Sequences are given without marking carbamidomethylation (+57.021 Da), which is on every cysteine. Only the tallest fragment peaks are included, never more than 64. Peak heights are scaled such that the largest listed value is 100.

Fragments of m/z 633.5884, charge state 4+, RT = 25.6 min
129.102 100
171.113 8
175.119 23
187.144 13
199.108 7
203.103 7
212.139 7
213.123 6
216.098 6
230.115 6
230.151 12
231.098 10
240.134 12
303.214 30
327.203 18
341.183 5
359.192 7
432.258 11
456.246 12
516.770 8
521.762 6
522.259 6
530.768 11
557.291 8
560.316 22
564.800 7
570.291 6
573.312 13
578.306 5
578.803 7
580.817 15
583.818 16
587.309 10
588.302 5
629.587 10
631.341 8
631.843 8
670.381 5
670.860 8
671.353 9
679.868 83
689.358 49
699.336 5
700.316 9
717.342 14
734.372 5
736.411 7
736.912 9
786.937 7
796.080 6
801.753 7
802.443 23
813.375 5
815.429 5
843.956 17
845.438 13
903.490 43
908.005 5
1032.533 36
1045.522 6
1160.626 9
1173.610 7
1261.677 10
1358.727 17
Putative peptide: KTETQEKNTLPTKETIEQEKR (confidence 99%)
Mods: none
Chemical formula: C106H183N31O40
Theoretical neutral mass: 2530.3239 Da
Backbone bonds with an ion: 19 of 20
Source protein: Thymosin beta-10 (TMSB10, P63313)
Fragment ions: 171.113 is int(PT-CO); 175.119 is y1; 199.108 is int(PT); 203.103 is int(TE-CO); 212.139 is b2-H2O; 213.123 is b2-NH3; 216.098 is int(NT); 230.115 is int(TQ); 230.151 is b2; 231.098 is int(TE); 303.214 is y2; 327.203 is int(PTK); 341.183 is b3-H2O; 359.192 is b3; 432.258 is y3; 456.246 is int(PTKE); 516.770 is y8++; 521.762 is b9-H2O++; 522.259 is b9-NH3++; 530.768 is b9++; 557.291 is int(PTKET); 560.316 is y4; 570.291 is b5-H2O; 578.306 is b10-H2O++; 578.803 is b10-H2O++ isotope; 580.817 is y9++; 587.309 is b10++; 588.302 is b5; 631.341 is y10++; 631.843 is y10++ isotope; 670.381 is int(PTKETI); 670.860 is y11-H2O++; 671.353 is y5-H2O; 679.868 is y11++; 689.358 is y5; 699.336 is b6-H2O; 700.316 is b6-NH3; 717.342 is b6; 736.411 is y12++; 736.912 is y12++ isotope; 786.937 is y13++; 801.753 is y20+++; 802.443 is y6; 843.956 is y14++; 845.438 is b7; 903.490 is y7; 908.005 is y15++; 1032.533 is y8; 1160.626 is y9; 1173.610 is b10; 1261.677 is y10; 1358.727 is y11

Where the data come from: The sample is from Homo sapiens. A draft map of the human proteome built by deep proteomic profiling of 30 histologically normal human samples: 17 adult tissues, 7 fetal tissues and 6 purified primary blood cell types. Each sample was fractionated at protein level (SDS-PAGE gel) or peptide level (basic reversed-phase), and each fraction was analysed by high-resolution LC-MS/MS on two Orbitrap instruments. Conditions of this sample: clinical group: histologically normal; time: fetal; material: heart; extract: basic reversed-phase peptide fractionation; method: basic reversed-phase fractionation, LTQ Orbitrap Elite; fraction: 02. Proteins were cut into peptides with trypsin. Fragmentation type: HCD.